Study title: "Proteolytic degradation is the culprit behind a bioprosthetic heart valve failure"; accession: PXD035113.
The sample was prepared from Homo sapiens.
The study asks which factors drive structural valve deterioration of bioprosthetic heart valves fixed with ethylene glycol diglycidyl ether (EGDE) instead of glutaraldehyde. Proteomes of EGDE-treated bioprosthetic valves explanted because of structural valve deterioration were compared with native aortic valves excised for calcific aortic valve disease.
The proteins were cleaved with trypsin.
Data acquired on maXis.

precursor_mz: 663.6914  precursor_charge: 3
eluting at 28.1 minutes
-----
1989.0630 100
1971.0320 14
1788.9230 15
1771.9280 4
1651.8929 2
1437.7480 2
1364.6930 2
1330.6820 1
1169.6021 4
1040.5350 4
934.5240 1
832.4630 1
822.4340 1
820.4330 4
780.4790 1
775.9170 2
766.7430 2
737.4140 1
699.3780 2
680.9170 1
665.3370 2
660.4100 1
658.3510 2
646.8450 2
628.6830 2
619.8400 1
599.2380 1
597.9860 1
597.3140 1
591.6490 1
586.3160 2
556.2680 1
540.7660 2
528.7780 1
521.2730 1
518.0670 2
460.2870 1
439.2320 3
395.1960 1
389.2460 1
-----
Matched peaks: y3+ at 389.2460, y4+ at 460.2870, y6+ at 660.4100, y7+ at 820.4330, y12+ at 1437.7480, y13++ at 775.9170, y14+ at 1651.8929, y15+ at 1788.9230, b4+ at 439.2320, b6+ at 699.3780, b9++ at 528.7780, b11++ at 665.3370, y15-NH3+ at 1771.9280, precursor+ at 1989.0630
Suggested sequence: SLHTLFGDK(cam)LC(cam)TVATLR [0.50]; else SLHTLFGD(cam)KLC(cam)TVATLR [0.25]
Measured neutral mass: 1988.052 Da